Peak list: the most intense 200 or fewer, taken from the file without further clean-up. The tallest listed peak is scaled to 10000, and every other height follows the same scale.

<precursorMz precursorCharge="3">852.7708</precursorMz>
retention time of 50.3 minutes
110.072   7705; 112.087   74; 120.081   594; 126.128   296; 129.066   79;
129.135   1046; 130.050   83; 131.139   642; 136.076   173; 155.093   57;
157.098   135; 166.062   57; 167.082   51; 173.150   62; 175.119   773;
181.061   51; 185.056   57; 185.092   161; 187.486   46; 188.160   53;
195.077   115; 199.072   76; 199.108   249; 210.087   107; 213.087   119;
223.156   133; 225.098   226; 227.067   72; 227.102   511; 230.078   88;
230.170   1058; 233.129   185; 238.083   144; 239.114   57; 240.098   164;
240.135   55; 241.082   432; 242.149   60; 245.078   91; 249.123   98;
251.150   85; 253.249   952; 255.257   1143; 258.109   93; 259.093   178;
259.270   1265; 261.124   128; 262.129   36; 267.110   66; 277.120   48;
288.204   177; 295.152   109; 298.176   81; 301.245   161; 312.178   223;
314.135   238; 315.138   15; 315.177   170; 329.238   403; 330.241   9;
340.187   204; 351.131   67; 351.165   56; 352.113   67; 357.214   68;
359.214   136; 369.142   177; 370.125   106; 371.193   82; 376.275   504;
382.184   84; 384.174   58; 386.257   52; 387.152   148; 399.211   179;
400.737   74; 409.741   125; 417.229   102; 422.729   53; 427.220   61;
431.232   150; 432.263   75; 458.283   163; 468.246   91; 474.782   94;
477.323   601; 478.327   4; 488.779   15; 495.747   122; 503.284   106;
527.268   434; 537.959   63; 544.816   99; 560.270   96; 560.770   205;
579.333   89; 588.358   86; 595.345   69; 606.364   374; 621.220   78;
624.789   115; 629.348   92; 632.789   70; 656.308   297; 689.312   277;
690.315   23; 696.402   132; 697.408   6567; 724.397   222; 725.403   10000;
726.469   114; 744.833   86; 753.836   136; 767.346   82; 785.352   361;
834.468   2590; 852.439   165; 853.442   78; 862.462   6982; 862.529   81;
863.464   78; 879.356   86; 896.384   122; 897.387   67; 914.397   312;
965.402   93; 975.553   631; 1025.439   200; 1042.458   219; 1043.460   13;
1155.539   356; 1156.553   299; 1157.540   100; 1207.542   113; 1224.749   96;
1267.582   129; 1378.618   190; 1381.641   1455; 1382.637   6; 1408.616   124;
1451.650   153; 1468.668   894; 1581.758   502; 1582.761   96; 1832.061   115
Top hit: [TMT6plex]-VED[Dehydrated]GLHIISPELQEEEQSHR
Certainty: 85%
Modified residues: a TMT 6/10/11-plex tag on the N-terminus and dehydration on D3
Formula: C107[13C]4H175N30[15N]O38
Error: +3.4 ppm
Share of listed intensity explained: 79%
Cleavages seen: 16 of 19
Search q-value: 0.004
Protein match: Cupin type-1 domain-containing protein (KIW84_061704, A0A9D4W4Y0)
Protein positions: 272-291
Neutral mass: 2555.291 Da
Order not fixed by the main ion series: D3-L5, P10-E11
Fragment matches:
110.07: imm H
112.09: imm R-NH3
126.13: tag reporter
129.14: tag reporter
131.14: tag reporter
157.10: internal SP-CO
167.08: internal SP-H2O
175.12: y1
185.09: internal SP
199.07: internal ED[Dehydrated]-CO
199.11: internal PE-CO
223.16: internal LH-CO
225.10: internal SH
227.07: internal ED[Dehydrated]
227.10: internal PE
230.17: intact tag
240.10: internal QE-H2O
241.08: internal EE-H2O
242.15: internal LQ
251.15: internal LH
258.11: internal QE
259.09: internal EE
295.15: y2-NH3
298.18: internal ISP
301.25: a1
312.18: y2
314.14: internal SPE
315.14: internal SPE isotope
329.24: b1
330.24: b1 isotope
340.19: internal PEL
369.14: internal QEE-H2O
371.19: internal ELQ
382.18: y3-NH3
384.17: y6-H2O²⁺
387.15: internal QEE
399.21: y3
422.73: b6-H2O²⁺
427.22: internal ISPE
458.28: b2
468.25: internal PELQ
527.27: y4
544.82: b8²⁺
579.33: b9-H2O²⁺
656.31: y5
697.41: a5
725.40: b5
767.35: y6-H2O
785.35: y6
834.47: a6
862.46: b6
863.46: b6 isotope
896.38: y7-H2O
897.39: y7-H2O isotope
914.40: y7
975.55: b7
1025.44: y8-NH3
1042.46: y8
1043.46: y8 isotope
1155.54: y9
1381.64: y11
1382.64: y11 isotope
1451.65: y12-NH3
1468.67: y12
1581.76: y13
1582.76: y13 isotope

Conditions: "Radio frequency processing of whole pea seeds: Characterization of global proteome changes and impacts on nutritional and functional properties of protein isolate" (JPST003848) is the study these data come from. Species: Lathyrus oleraceus subsp. oleraceus. Sample conditions: material: seed protein isolate. Digestion: trypsin. Instrument of acquisition: Q Exactive.